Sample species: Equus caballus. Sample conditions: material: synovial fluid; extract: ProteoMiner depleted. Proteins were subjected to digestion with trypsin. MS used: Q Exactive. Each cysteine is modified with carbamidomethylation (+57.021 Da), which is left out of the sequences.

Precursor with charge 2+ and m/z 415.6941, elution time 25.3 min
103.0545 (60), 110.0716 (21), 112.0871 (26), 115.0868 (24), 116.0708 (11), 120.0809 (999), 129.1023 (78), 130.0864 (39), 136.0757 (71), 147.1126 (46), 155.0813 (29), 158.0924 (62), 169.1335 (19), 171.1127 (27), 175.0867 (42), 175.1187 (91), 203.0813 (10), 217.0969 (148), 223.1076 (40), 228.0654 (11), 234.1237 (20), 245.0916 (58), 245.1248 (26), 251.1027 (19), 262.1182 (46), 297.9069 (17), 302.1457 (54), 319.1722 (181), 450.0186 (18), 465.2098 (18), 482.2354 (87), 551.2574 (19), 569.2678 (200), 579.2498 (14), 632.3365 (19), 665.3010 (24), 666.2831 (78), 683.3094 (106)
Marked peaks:
112.09,R-NH3 immonium
120.08,F immonium
136.08,Y immonium
158.09,y1-NH3
175.12,y1
223.11,int. SY-CO
234.12,a2
245.09,b2-NH3
245.12,y2-NH3
251.10,int. SY
262.12,b2
302.15,y3-NH3
319.17,y3
465.21,y4-NH3
482.24,y4
551.26,y5-H2O
569.27,y5
665.30,y6-H2O
666.28,y6-NH3
683.31,y6
Likeliest peptide: FNSYGSR (confidence 99%)
Chemical formula: C36H51N11O12
Theoretical neutral mass: 829.3719 Da
Bonds covered: 5 of 6
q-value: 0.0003
Taxon: Equus caballus
Neutral mass: 829.374 Da
Stretches of unproven order: G5-S6